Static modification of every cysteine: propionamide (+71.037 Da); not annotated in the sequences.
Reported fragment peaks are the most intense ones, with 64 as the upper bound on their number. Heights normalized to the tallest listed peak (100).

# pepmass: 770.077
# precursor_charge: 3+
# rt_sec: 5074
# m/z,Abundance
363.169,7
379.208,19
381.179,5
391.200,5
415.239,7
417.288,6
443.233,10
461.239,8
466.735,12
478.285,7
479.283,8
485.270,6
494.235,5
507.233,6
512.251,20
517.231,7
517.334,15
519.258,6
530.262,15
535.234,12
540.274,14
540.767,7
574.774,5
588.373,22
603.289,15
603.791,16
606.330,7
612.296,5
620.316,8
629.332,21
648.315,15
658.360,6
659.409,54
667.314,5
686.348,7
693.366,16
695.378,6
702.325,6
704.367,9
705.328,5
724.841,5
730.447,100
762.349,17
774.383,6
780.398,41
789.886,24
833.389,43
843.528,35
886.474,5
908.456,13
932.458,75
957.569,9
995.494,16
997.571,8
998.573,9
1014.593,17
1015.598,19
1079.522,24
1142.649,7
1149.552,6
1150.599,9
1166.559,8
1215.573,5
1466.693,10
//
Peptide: [Glu->pyro-Glu]-EQASHLGGAVFSGAGNIAAATGLVK (0.45); or other (0.55)
Peak labels: [(517.334, "y5"), (588.373, "y6"), (659.409, "y7"), (730.447, "y8"), (843.528, "y9"), (957.569, "y10"), (479.283, "y10++"), (1014.593, "y11"), (1142.649, "y13"), (535.234, "b5"), (648.315, "b6"), (705.328, "b7"), (762.349, "b8"), (833.389, "b9"), (932.458, "b10"), (466.735, "b10++"), (1079.522, "b11"), (540.274, "b11++"), (1166.559, "b12"), (612.296, "b13++"), (789.886, "b17++"), (997.571, "y11-NH3"), (606.330, "y14-H2O++"), (1149.552, "b12-NH3"), (574.774, "b12-H2O++"), (603.289, "b13-H2O++"), (603.791, "b13-NH3++"), (667.314, "b15-H2O++"), (724.841, "b16-NH3++"), (507.233, "a5"), (620.316, "a6"), (363.169, "internal-FSGA"), (391.200, "internal-VFSG"), (998.573, "y11-NH3 iso1"), (1015.598, "y11 iso1")]

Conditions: Biological source: Homo sapiens. The sample: material: cerebral cortex; clinical group: chronic traumatic encephalopathy; extract: sarkosyl-insoluble fraction. Cleaved with trypsin. MS/MS acquired on timsTOF Pro.